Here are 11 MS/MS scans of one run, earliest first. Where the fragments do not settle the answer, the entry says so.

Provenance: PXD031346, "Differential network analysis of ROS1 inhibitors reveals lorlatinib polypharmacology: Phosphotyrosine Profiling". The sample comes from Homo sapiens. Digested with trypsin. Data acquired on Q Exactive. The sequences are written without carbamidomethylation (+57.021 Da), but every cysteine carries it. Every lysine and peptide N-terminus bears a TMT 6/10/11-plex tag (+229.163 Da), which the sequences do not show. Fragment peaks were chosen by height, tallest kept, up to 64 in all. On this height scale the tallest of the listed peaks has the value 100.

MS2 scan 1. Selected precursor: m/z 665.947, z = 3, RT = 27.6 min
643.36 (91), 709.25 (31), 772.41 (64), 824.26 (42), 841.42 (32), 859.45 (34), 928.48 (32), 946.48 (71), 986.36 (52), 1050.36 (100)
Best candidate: ASSPAESSPEDSGY(ph)M(ox)R
Confidence: highly likely
Other possibilities: -
Calculated mass: 1994.8132 Da | Matched intensity: 100%
Labelled peaks:
643.36 91 b5
709.25 31 y5
772.41 64 b6
824.26 42 y6
841.42 32 b7-H2O
859.45 34 b7
928.48 32 b8-H2O
946.48 71 b8
986.36 52 y8-CH4SO
1050.36 100 y8

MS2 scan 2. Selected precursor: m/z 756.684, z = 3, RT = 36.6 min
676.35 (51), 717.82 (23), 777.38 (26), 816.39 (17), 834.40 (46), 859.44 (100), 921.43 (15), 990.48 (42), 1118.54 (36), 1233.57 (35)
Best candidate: TGVAGEDMQDNSGTY(ph)GK
Confidence: highly likely
Other possibilities: -
Calculated mass: 2267.0183 Da | Matched intensity: 81%
Labelled peaks:
676.35 51 none
717.82 23 none
777.38 26 y4
816.39 17 y5-H2O
834.40 46 y5
859.44 100 b7
921.43 15 y6
990.48 42 b8
1118.54 36 b9
1233.57 35 b10

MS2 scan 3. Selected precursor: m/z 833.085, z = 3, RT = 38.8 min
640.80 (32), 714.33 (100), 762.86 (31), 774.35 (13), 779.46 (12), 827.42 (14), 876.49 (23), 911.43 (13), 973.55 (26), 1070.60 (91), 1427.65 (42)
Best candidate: Y(ph)STLHTQSAEPPPPPEPARI
Confidence: highly likely
Other possibilities: -
Calculated mass: 2496.2253 Da | Matched intensity: 97%
Labelled peaks:
640.80 32 b9-H2O(2+)
714.33 100 b10(2+)
762.86 31 b11(2+)
774.35 13 b4
779.46 12 none
827.42 14 parent-NH3(3+)
876.49 23 y8
911.43 13 b5
973.55 26 y9
1070.60 91 y10
1427.65 42 b10

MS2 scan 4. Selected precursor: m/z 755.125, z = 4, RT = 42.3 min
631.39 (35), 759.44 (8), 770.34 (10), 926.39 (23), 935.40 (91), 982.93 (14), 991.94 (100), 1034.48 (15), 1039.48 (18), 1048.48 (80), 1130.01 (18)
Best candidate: NTDY(ph)TELHQQNTDLIYQTGPK
Confidence: highly likely
Other possibilities: -
Calculated mass: 3016.4585 Da | Matched intensity: 96%
Labelled peaks:
631.39 35 y4
759.44 8 y5
770.34 10 b10(2+)
926.39 23 b13-H2O(2+)
935.40 91 b13(2+)
982.93 14 b14-H2O(2+)
991.94 100 b14(2+)
1034.48 15 none
1039.48 18 b15-H2O(2+)
1048.48 80 b15(2+)
1130.01 18 b16(2+)

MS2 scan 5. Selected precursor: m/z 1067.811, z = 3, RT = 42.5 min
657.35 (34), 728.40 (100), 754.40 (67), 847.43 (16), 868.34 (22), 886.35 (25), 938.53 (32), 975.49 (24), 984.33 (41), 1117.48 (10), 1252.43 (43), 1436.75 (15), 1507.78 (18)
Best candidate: GNQGAAPIQNQQAWQQPGNPY(ph)SS(ph)SQR
Confidence: less likely
Other possibilities: GNQGAAPIQNQQAWQQPGNPY(ph)S(ph)SSQR - less likely; GNQGAAPIQNQQAWQQPGNPY(ph)SSS(ph)QR - less likely; GNQGAAPIQNQQAWQQPGNPYS(ph)S(ph)SQR - less likely
Labelled peaks, taking the likeliest candidate:
657.35 34 b5
728.40 100 b6
754.40 67 none
847.43 16 none
868.34 22 none
886.35 25 y7-H3PO4
938.53 32 b8
975.49 24 none
984.33 41 y7
1117.48 10 none
1252.43 43 y10
1436.75 15 b12
1507.78 18 b13

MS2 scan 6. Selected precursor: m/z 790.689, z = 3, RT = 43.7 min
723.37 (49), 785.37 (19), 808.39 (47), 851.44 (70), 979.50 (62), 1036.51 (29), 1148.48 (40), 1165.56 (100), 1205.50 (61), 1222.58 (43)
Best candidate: VCAYGAQGEGPY(ph)SSLVSCR
Confidence: highly likely
Other possibilities: -
Calculated mass: 2369.0384 Da | Matched intensity: 96%
Labelled peaks:
723.37 49 b4
785.37 19 none
808.39 47 y7
851.44 70 b6
979.50 62 b7
1036.51 29 b8
1148.48 40 y9
1165.56 100 b9
1205.50 61 y10
1222.58 43 b10

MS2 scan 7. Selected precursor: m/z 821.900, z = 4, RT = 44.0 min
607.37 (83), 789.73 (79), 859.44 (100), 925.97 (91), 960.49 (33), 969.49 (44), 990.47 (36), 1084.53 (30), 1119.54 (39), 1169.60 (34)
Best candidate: TGVAGEDMQDNSGTY(ph)GKIWEGSSK
Confidence: about even
Other possibilities: -
Labelled peaks:
607.37 83 y4
789.73 79 none
859.44 100 b7
925.97 91 y12(2+)
960.49 33 y13-H2O(2+)
969.49 44 y13(2+)
990.47 36 b8
1084.53 30 none
1119.54 39 none
1169.60 34 none

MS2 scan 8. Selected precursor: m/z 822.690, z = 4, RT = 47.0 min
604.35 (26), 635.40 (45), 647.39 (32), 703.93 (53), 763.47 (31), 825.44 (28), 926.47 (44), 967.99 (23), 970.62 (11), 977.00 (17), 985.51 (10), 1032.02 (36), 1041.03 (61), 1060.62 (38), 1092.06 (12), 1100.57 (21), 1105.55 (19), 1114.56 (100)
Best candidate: KTPQGPPEIY(ph)SDTQFPSLQSTAK
Confidence: highly likely
Other possibilities: -
Calculated mass: 3286.7095 Da | Matched intensity: 93%
Labelled peaks:
604.35 26 y9(2+)
635.40 45 y4
647.39 32 b8(2+)
703.93 53 b9(2+)
763.47 31 y5
825.44 28 b10(2+)
926.47 44 b12(2+)
967.99 23 b13-H2O(2+)
970.62 11 b5
977.00 17 b13(2+)
985.51 10 none
1032.02 36 b14-H2O(2+)
1041.03 61 b14(2+)
1060.62 38 y8
1092.06 12 none
1100.57 21 none
1105.55 19 b15-H2O(2+)
1114.56 100 b15(2+)

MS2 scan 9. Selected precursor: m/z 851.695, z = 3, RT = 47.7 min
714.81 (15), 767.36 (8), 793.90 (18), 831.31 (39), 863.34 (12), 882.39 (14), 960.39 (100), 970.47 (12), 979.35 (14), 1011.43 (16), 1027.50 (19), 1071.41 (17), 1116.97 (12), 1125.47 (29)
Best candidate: S(ph)LAADDEGGPELEPDY(ph)GTATR
Confidence: highly likely
Other possibilities: -
Calculated mass: 2552.0560 Da | Matched intensity: 74%
Labelled peaks:
714.81 15 y12(2+)
767.36 8 b5
793.90 18 none
831.31 39 none
863.34 12 y7
882.39 14 b6
960.39 100 y8
970.47 12 b8-H3PO4
979.35 14 none
1011.43 16 b7
1027.50 19 b9-H3PO4
1071.41 17 y9-H2O
1116.97 12 none
1125.47 29 b9

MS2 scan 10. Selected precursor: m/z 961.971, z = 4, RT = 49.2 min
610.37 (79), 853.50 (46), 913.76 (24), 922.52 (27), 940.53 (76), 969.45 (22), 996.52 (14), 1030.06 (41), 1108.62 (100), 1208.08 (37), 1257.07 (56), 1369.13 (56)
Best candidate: TQTPPVSPAPQPTEERLPSS(ph)PVY(ph)EDAASFK
Confidence: about even
Other possibilities: TQTPPVSPAPQPTEERLPS(ph)SPVY(ph)EDAASFK - less likely
Labelled peaks, taking the likeliest candidate:
610.37 79 y3
853.50 46 b6
913.76 24 none
922.52 27 b7-H2O
940.53 76 b7
969.45 22 none
996.52 14 y7
1030.06 41 b17(2+)
1108.62 100 b9
1208.08 37 none
1257.07 56 none
1369.13 56 y21(2+)

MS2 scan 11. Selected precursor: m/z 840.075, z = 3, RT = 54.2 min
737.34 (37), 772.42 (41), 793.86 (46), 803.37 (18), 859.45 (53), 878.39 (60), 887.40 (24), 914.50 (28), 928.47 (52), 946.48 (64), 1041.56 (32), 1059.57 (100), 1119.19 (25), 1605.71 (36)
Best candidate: VSAGNGGSSLSY(ph)TNPAVAATSANL
Confidence: about even
Other possibilities: VSAGNGGSSLSYT(ph)NPAVAATSANL - less likely
Labelled peaks, taking the likeliest candidate:
737.34 37 none
772.42 41 b7
793.86 46 none
803.37 18 none
859.45 53 b8
878.39 60 none
887.40 24 none
914.50 28 y10
928.47 52 b9-H2O
946.48 64 b9
1041.56 32 b10-H2O
1059.57 100 b10
1119.19 25 none
1605.71 36 none